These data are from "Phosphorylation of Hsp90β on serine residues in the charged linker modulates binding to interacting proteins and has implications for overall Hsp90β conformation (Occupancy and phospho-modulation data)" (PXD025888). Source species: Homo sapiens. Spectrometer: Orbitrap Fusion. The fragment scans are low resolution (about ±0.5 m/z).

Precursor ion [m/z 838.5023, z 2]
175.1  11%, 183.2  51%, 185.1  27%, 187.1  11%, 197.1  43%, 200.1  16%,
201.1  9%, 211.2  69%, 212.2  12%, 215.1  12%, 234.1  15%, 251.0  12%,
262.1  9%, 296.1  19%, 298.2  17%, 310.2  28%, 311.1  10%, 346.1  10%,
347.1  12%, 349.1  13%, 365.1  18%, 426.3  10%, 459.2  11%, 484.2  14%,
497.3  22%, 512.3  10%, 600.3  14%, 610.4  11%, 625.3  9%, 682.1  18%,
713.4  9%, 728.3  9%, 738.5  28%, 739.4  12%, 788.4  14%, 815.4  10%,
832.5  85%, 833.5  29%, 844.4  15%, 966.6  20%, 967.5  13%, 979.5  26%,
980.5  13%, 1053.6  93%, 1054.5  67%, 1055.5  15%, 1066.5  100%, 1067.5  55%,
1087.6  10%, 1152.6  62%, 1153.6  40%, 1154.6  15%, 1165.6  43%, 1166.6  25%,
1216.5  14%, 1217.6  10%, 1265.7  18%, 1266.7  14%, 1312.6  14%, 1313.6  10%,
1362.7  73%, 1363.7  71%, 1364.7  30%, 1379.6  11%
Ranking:
1) ITVPLVSEVQIAQLR(+10) (confidence 0.99)
Calculated monoisotopic mass: 1674.9908 Da
Explained intensity: 53%
Backbone bonds with an ion: 12 of 14
Protein match: Extended synaptotagmin-2 (ESYT2, A0FGR8)
Stretches of unproven order: I1-T2, E8-V9
Matched peaks: 185.1 [y1], 298.2 [y2], 426.3 [y3], 497.3 [y4], 610.4 [y5], 738.5 [y6], 966.6 [y8], 1053.6 [y9], 1152.6 [y10], 1265.7 [y11], 1362.7 [y12], 682.1 [y12^2], 215.1 [b2], 1066.5 [b10], 197.1 [b2-H2O], 296.1 [b3-H2O], 187.1 [a2], 739.4 [y6+i], 967.5 [y8+i], 1054.5 [y9+i], 1067.5 [b10+i], 1153.6 [y10+i], 1266.7 [y11+i], 1363.7 [y12+i]